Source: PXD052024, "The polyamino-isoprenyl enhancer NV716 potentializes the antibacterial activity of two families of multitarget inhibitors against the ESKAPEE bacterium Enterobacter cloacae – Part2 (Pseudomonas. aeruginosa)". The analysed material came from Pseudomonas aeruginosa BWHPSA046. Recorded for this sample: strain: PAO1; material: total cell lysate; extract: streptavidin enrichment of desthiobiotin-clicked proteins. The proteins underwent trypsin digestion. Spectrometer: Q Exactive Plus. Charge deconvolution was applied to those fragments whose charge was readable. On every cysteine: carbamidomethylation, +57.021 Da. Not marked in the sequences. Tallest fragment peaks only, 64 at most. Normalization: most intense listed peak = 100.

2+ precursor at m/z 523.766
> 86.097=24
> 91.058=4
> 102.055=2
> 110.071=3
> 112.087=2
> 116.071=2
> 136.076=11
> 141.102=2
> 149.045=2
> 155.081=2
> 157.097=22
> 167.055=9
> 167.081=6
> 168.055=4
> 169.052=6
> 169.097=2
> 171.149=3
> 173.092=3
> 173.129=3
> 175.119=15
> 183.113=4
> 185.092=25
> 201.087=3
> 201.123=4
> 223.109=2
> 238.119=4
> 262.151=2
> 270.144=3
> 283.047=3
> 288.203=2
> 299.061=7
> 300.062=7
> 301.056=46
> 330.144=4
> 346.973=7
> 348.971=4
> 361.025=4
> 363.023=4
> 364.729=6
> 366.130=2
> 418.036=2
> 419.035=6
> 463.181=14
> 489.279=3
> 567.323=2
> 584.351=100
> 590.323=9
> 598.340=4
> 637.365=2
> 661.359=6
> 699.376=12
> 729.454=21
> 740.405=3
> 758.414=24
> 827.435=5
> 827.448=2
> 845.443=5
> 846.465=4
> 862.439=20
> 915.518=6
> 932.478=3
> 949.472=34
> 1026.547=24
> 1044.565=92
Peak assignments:
175.12  y1
288.20  y2
584.35  y5
699.38  y6
862.44  y7
949.47  y8
185.09  b2
463.18  b4
567.32  y5-NH3
167.08  b2-H2O
330.14  b3-H2O
157.10  a2
141.10  internal PA-CO
169.10  internal PA
366.13  internal SYD
86.10  immonium L/I
112.09  immonium R-NH3
136.08  immonium Y
Proposed peptides:
1. PSYDPAQLR, 99%
Elemental formula: C46H71N13O15
Theoretical neutral mass: 1045.5193 Da
Bond coverage: 6 of 8
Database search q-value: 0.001
Precursor neutral mass: 1045.517 Da
Order not shown by the fragments: P5-Q7